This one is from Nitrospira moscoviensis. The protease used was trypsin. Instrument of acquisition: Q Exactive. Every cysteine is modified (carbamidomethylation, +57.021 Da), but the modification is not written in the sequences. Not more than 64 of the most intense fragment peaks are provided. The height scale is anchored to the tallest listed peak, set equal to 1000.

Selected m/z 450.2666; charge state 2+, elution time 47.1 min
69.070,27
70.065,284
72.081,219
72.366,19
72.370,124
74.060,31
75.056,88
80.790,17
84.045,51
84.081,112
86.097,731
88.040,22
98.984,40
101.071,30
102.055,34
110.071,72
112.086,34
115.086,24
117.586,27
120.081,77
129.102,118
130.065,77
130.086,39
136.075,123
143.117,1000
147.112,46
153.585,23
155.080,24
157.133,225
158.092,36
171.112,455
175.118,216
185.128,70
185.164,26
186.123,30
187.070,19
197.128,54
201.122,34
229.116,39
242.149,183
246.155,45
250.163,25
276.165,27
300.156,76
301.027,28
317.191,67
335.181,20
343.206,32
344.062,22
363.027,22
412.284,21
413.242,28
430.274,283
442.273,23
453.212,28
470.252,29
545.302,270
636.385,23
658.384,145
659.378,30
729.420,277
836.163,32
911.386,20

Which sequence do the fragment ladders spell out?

In neutral form, the 2+ precursor at m/z 450.2666 has a mass of 898.519 Da.

Starting from water plus a proton (19.018), the y series reads from the C-terminus:
y1 175.118: +156.100 = R
y2 246.155: +71.037 = A
y3 317.191: +71.036 = A
y4 430.274: +113.083 = L/I
y5 545.302: +115.028 = D
y6 658.384: +113.082 = L/I
y7 729.420: +71.036 = A
How far from the last y ion to MH+? 170.11 = a mass that would fit A + V, or G + L/I

b series, read from the N-terminus, starting from a proton (1.007):
b2 171.112: +170.105 = a mass that would fit A + V, or G + L/I
b3 242.149: +71.037 = A

Reading, N- to C-terminus: {170.105}ALDLAAR (unresolved stretches are given as masses). Read L as L or I.

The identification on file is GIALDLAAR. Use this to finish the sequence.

170.105 = GI (calculated 170.106)
Peptide mass: 898.524 Da (calculated).

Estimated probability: 0.99
Annotation: 86.10 (L/I immonium), 88.04 (D immonium), 112.09 (R-NH3 immonium), 143.12 (a2), 157.13 (int. IA-CO), 158.09 (y1-NH3), 171.11 (b2), 175.12 (y1), 185.13 (int. IA), 201.12 (int. LD-CO), 229.12 (int. LD), 242.15 (b3), 246.16 (y2), 300.16 (int. ALD), 317.19 (y3), 413.24 (y8-NH3(2+)), 430.27 (y4), 545.30 (y5), 658.38 (y6), 729.42 (y7)